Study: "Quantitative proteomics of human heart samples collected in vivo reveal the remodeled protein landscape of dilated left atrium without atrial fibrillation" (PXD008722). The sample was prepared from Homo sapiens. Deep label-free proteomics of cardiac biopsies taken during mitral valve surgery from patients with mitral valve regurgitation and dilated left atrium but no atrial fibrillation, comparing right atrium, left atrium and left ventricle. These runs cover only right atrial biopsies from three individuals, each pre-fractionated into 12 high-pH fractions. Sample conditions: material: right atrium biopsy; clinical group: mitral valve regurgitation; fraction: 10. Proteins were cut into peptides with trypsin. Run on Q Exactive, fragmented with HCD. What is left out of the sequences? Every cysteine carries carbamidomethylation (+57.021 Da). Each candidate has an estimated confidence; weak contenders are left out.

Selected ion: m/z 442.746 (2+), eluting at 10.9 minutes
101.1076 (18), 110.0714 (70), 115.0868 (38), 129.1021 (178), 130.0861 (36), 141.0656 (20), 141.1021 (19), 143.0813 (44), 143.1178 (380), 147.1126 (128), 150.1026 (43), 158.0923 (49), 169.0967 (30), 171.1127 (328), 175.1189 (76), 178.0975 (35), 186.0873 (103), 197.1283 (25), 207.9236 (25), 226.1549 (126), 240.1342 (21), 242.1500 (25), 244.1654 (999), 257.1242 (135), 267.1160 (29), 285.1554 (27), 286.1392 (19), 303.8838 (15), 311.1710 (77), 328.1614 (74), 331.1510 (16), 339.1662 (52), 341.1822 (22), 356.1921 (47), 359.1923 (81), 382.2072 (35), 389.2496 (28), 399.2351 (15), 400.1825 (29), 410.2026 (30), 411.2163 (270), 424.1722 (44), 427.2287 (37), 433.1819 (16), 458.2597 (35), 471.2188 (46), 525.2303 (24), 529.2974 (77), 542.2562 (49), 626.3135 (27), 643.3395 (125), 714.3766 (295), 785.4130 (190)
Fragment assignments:
147.1126 y1
244.1654 y2
359.1923 y3
458.2597 y4
529.2974 y5
643.3395 y6
714.3766 y7
785.4130 y8
171.1127 b2
242.1500 b3
356.1921 b4
427.2287 b5
129.1021 y1-H2O
130.0861 y1-NH3
226.1549 y2-H2O
341.1822 y3-H2O
626.3135 y6-NH3
339.1662 b4-NH3
410.2026 b5-NH3
143.1178 a2
399.2351 a5
115.0868 int(AA-CO)
143.0813 int(AA)
158.0923 int(AN-CO)
186.0873 int(AN)
257.1242 int(AAN)
285.1554 int(NAV)
286.1392 int(AVD)
328.1614 int(AANA)
400.1825 int(NAVD)
101.1076 imm. K
Putative peptide: VAANAVDPK
Estimated confidence: very strong
Explained intensity: 79% | Backbone bonds with an ion: 8 of 8 | Source protein: Cdc42-interacting protein 4 (TRIP10, Q15642) | Protein positions: 254-262 | Organism: Homo sapiens | Precursor neutral mass: 883.477 Da | Order taken from the database: none